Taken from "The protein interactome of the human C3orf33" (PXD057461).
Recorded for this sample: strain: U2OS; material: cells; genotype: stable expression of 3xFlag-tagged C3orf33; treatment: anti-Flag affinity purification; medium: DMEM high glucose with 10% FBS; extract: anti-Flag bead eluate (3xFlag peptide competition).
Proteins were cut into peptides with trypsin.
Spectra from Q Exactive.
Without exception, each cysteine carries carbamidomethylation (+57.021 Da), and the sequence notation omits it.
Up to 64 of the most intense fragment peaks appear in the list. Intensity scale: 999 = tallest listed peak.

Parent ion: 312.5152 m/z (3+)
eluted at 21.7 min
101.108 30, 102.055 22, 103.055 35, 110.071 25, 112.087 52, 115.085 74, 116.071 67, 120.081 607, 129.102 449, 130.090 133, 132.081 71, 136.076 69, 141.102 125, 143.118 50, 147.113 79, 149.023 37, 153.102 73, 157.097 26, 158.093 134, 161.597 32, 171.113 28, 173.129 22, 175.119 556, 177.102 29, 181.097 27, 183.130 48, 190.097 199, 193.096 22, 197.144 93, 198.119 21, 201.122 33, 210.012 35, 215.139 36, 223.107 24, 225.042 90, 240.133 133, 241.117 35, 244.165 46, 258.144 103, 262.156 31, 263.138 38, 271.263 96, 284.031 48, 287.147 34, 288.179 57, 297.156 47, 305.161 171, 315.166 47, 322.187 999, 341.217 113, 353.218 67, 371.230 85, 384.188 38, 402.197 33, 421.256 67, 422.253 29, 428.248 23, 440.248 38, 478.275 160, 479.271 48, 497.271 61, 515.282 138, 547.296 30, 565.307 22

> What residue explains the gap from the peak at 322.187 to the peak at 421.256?
For a gap of 99.069, the match is valine (V), with residue mass 99.068.

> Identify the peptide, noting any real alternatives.
1. KELSGVFR (99%)

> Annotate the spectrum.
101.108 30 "a1", 102.055 22 "Imm-E", 103.055 35 "none", 110.071 25 "none", 112.087 52 "Imm-R-NH3", 115.085 74 "none", 116.071 67 "none", 120.081 607 "Imm-F", 129.102 449 "int. GV-CO", 130.090 133 "none", 132.081 71 "none", 136.076 69 "none", 141.102 125 "none", 143.118 50 "none", 147.113 79 "none", 149.023 37 "none", 153.102 73 "none", 157.097 26 "int. GV", 158.093 134 "y1-NH3", 161.597 32 "y2 2+", 171.113 28 "none", 173.129 22 "int. LS-CO", 175.119 556 "y1", 177.102 29 "none", 181.097 27 "none", 183.130 48 "none", 190.097 199 "none", 193.096 22 "none", 197.144 93 "none", 198.119 21 "none", 201.122 33 "int. LS", 210.012 35 "none", 215.139 36 "none", 223.107 24 "none", 225.042 90 "none", 240.133 133 "b2-H2O", 241.117 35 "b2-NH3", 244.165 46 "none", 258.144 103 "b2", 262.156 31 "none", 263.138 38 "none", 271.263 96 "none", 284.031 48 "none", 287.147 34 "none", 288.179 57 "none", 297.156 47 "none", 305.161 171 "y2-NH3", 315.166 47 "none", 322.187 999 "y2", 341.217 113 "none", 353.218 67 "b3-H2O", 371.230 85 "b3", 384.188 38 "none", 402.197 33 "none", 421.256 67 "y3", 422.253 29 "none", 428.248 23 "none", 440.248 38 "b4-H2O", 478.275 160 "y4", 479.271 48 "none", 497.271 61 "b5-H2O", 515.282 138 "b5", 547.296 30 "y5-H2O", 565.307 22 "y5"

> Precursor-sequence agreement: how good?
A theoretical m/z of 312.5151 puts the error at +0.2 ppm.

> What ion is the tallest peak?
m/z: 322.187 | Ion: y2 | Description: the last 2 residues (FR), charge 1+

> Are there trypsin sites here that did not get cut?
1; cleavage was missed after K1.